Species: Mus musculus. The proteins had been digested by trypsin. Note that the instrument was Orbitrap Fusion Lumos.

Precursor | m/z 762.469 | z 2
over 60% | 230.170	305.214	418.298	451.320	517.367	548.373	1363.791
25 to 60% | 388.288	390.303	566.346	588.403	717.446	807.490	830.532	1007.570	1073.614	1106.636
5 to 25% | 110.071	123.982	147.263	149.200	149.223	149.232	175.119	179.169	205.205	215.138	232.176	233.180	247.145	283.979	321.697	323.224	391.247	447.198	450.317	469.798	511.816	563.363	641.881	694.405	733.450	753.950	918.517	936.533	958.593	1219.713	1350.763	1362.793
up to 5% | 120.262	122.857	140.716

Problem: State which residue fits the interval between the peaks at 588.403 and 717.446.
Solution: Gap: 129.043 | Match: glutamate (E) | Residue mass: 129.043

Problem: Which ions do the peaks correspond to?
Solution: 451.320 = y(1) | 566.346 = y(2) | 694.405 = y(3) | 807.490 = y(4) | 936.533 = y(5) | 1007.570 = y(6) | 1106.636 = y(7) | 418.298 = b(1) | 517.367 = b(2) | 588.403 = b(3) | 717.446 = b(4) | 830.532 = b(5) | 958.593 = b(6) | 1073.614 = b(7) | 918.517 = y(5)-H2O | 390.303 = a(1) | 753.950 = precursor-NH3(2+) | 305.214 = tag ion

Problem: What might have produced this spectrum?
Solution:
#1 [TMTpro]-IVAELQDK[TMTpro] | 0.99

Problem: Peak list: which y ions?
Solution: y1, y2, y3, y4, y5, y6 and y7.

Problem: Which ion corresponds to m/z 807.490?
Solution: m/z 807.490 represents y(4), namely the last 4 residues (LQDK), charge 1+.

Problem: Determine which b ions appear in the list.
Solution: b1, b2, b3, b4, b5, b6 and b7.

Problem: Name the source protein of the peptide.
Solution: von Willebrand factor A domain-containing protein 5A (Vwa5a, Q99KC8), residues 73 to 80 (shared; other genes: 1).